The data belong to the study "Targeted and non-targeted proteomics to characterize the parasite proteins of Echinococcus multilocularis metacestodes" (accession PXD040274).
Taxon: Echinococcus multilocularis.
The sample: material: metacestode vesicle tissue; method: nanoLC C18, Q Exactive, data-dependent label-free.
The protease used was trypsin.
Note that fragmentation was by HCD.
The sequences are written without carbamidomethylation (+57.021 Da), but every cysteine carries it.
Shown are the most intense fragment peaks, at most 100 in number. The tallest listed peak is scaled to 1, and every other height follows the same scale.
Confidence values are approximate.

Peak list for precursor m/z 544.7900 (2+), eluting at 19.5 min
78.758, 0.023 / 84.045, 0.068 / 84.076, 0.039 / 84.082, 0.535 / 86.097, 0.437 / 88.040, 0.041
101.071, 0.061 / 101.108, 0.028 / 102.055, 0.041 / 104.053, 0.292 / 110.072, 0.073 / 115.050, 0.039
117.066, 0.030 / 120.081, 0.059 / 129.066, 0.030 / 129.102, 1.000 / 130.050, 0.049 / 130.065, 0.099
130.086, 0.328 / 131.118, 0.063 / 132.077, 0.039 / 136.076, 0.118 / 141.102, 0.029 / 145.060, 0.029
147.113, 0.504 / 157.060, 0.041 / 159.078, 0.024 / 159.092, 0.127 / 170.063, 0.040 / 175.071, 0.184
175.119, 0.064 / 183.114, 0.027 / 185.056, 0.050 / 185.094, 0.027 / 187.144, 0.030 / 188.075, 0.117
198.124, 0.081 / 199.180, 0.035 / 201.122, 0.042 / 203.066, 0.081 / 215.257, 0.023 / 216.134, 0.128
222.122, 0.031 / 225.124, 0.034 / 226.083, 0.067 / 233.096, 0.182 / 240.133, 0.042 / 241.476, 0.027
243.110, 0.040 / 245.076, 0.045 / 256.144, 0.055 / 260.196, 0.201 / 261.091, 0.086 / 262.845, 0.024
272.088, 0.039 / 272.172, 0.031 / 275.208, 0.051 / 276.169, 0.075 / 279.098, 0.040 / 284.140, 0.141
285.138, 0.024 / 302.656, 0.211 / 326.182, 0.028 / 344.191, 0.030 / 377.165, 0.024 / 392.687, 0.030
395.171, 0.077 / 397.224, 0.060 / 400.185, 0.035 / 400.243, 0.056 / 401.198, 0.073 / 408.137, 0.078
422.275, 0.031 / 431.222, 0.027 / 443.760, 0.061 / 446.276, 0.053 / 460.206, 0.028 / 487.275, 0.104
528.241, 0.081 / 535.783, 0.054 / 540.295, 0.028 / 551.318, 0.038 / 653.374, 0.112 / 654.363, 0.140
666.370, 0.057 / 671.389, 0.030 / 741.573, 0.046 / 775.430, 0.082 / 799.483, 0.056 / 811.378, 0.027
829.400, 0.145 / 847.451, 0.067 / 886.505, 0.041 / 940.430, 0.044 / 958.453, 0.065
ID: DSSKQPWLK (0.99)
Calculated mass: 1087.5662 Da
Intensity explained: 54%
Cleavages seen: 8 of 8
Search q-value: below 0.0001
Protein match: Hsp90 co chaperone tebp (EmuJ_001059400, A0A068YKV0)
Residues: 99-107
Species: Echinococcus multilocularis
Neutral mass: 1087.565 Da
Residues the ladder does not order: none
Interpreted peaks: {"imm(Q-NH3)": 84.05, "imm(K-NH3)": 84.08, "imm(L/I)": 86.10, "a1+": 88.04, "imm(Q)": 101.07, "imm(K)": 101.11, "y1-H2O+": 129.10, "y1-NH3+": 130.09, "y1+": 147.11, "imm(W)": 159.09, "a2+": 175.07, "b2-H2O+": 185.06, "b2+": 203.07, "y2+": 260.20, "b3-H2O+": 272.09, "y4++": 272.17, "internal-SKQ-H2O": 326.18, "internal-SKQ": 344.19, "internal-PWL": 397.22, "b4-H2O+": 400.19, "y6++": 400.24, "internal-SSKQ": 431.22, "y7++": 443.76, "y3+": 446.28, "y8++": 487.28, "b5-H2O+": 528.24, "precursor-H2O++": 535.78, "internal-KQPW": 540.30, "y5-NH3+": 654.36, "y5+": 671.39, "y6+": 799.48, "b7-H2O+": 811.38, "y7+": 886.51}